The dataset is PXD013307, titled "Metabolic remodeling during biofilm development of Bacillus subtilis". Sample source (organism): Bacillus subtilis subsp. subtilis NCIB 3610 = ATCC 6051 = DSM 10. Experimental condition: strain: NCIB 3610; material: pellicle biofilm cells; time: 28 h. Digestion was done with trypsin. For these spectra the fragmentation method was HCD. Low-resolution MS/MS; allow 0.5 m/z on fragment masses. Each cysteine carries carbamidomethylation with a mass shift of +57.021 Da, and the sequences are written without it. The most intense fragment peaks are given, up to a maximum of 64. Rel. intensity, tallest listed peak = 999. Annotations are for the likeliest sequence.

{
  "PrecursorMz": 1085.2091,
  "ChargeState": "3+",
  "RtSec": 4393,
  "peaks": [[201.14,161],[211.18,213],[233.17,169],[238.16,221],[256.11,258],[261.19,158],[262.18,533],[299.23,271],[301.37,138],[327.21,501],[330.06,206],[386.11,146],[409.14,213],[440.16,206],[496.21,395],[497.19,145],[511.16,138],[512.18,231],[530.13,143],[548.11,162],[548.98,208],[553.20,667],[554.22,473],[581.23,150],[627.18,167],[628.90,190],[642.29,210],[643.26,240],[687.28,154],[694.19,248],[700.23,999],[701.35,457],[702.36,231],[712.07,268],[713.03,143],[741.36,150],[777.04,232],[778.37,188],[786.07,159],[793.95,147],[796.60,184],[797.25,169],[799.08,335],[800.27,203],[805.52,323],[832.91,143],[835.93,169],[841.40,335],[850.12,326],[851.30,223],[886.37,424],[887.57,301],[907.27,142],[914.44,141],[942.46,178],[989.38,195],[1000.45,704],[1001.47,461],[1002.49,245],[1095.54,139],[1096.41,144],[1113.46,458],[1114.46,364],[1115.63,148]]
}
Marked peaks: 262.18 = y2 +DK, 409.14 = y3 +F, 496.21 = y4 +S, 553.20 = y5 +G, 700.23 = y6 +F, 886.37 = y8 +SV, 1000.45 = y9 +N, 1113.46 = y10 +I, 778.37 = y14^2, 261.19 = b2 +LF, 786.07 = b15^2, 850.12 = b17^2 +GA, 942.46 = b19^2 +LA, 1095.54 = y10-H2O, 643.26 = b5-H2O, 777.04 = b15-H2O^2, 233.17 = a2, 497.19 = y4+i, 701.35 = y6+i, 1001.47 = y9+i, 1114.46 = y10+i
Candidates, best first: {"LFWTLLSPNGGGEPTGALAEEINSVFGSFDK": "90%"}
PTMs: none
Chemical formula: C149H221N35O47
Monoisotopic mass: 3252.5979 Da
Mass error: +2.3 ppm
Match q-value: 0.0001
From protein: Superoxide dismutase [Mn] (sodA, P54375)
Position in protein: 84-114
Taxon: Bacillus subtilis
Measured neutral mass: 3252.605 Da